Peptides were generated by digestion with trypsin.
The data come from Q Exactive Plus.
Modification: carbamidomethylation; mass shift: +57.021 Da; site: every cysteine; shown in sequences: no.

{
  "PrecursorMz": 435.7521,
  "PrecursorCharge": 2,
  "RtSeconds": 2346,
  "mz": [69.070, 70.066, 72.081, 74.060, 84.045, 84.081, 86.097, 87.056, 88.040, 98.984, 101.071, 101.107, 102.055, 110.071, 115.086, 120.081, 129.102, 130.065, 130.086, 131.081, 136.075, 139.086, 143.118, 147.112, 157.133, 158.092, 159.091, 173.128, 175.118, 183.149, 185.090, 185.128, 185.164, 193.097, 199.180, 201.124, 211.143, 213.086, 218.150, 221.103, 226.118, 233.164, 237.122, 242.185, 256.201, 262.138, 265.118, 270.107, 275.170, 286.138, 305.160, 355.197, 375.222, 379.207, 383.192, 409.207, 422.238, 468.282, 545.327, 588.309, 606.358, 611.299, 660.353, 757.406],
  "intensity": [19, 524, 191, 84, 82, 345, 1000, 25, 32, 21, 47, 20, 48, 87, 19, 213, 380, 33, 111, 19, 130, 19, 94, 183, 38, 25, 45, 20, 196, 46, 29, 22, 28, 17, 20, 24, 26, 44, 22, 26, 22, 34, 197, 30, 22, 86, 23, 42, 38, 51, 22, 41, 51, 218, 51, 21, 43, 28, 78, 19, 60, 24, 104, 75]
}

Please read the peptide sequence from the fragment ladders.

Precursor m/z 435.7521 at 2+ works out to 869.490 Da neutral mass.

We read the y series from the C-terminus, starting from water plus a proton (19.018):
y1 147.112: +128.094 = K
y2 262.138: +115.026 = D
y3 375.222: +113.084 = L/I
y5 545.327: +170.105 = tentatively A + V, or G + L/I, order unknown
y6 660.353: +115.026 = D
y7 757.406: +97.053 = P
Delta (MH+ - last y): 113.09 = L/I

b ions in order from the N-terminus, measured from a proton (1.007):
b2 211.143: +210.136 = tentatively L/I + P, order unknown
b4 383.192: +172.049 = tentatively D + G, order unknown

The complement of y 545.327 lies 57.01 from b 383.192: G
The complement of y 375.222 lies 113.09 from b 383.192: L/I

Result: LPDGLLDK, 869.486 Da (calculated). The masses do not tell L from I, so that choice is not read from the ladders.

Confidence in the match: confident
Annotated peaks: 86.097 (immonium L/I), 70.066 (immonium P), 129.102 (y1-H2O), 84.081 (immonium K-NH3), 379.207 (y7++), 147.112 (y1), 130.086 (y1-NH3), 660.353 (y6), 262.138 (y2), 545.327 (y5), 757.406 (y7), 375.222 (y3), 383.192 (b4), 286.138 (int(DGL)), 183.149 (a2), 213.086 (int(PD)), 270.107 (int(PDG)), 355.197 (a4), 88.040 (immonium D), 185.090 (int(PD-CO)), 211.143 (b2), 611.299 (int(PDGLLD)), 101.107 (immonium K)